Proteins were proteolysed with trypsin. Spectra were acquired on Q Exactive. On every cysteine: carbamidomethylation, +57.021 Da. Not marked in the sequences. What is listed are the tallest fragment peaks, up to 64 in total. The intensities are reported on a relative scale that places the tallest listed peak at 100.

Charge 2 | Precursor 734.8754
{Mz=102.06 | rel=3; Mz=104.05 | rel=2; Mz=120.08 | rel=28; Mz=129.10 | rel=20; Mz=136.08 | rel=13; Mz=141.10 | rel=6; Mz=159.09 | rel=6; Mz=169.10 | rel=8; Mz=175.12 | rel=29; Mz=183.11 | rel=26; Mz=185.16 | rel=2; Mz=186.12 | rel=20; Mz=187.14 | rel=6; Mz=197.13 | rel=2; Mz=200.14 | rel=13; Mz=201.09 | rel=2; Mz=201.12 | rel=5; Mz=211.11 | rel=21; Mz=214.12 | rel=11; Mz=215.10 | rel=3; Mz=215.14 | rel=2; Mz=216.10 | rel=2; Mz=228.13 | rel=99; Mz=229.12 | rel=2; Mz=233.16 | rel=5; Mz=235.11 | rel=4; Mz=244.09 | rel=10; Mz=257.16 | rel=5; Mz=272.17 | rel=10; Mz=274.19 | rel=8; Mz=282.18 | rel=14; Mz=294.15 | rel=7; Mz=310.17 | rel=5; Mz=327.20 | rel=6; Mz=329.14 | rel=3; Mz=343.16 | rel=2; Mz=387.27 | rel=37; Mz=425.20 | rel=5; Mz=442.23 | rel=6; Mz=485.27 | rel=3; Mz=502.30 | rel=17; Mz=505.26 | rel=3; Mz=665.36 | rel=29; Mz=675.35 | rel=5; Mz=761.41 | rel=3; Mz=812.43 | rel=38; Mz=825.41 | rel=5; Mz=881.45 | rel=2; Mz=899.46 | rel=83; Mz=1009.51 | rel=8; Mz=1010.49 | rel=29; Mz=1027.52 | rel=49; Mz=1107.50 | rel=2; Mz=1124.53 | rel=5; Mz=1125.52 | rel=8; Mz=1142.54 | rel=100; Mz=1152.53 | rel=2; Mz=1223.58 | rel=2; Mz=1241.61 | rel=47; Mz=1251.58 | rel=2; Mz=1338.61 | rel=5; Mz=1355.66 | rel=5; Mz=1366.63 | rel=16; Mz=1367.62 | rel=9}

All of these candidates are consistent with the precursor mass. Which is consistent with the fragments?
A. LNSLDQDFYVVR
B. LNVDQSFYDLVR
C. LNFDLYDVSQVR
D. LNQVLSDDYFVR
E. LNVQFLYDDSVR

LNVDQSFYDLVR, choice B. How many b and y ions match? 5 for A, 14 for B, 5 for C, 5 for D and 7 for E.

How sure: near certain, 99%
Peak labels: y1 (175.12) | y2 (274.19) | y3 (387.27) | y4 (502.30) | y5 (665.36) | y6 (812.43) | y7 (899.46) | y8 (1027.52) | y9 (1142.54) | y10 (1241.61) | y11 (1355.66) | b2 (228.13) | b3 (327.20) | b4 (442.23) | y2-NH3 (257.16) | y4-NH3 (485.27) | y7-H2O (881.45) | y8-H2O (1009.51) | y8-NH3 (1010.49) | y8-H2O^2 (505.26) | y9-H2O (1124.53) | y9-NH3 (1125.52) | b2-NH3 (211.11) | b3-NH3 (310.17) | b4-NH3 (425.20) | a2 (200.14) | int NV-CO (186.12) | int DL-CO (201.12) | int NV (214.12) | int VD (215.10) | int QS (216.10) | int DL (229.12) | int SF (235.11) | int DQ (244.09) | int NVD (329.14) | int VDQ (343.16) | immonium F (120.08) | immonium Y (136.08)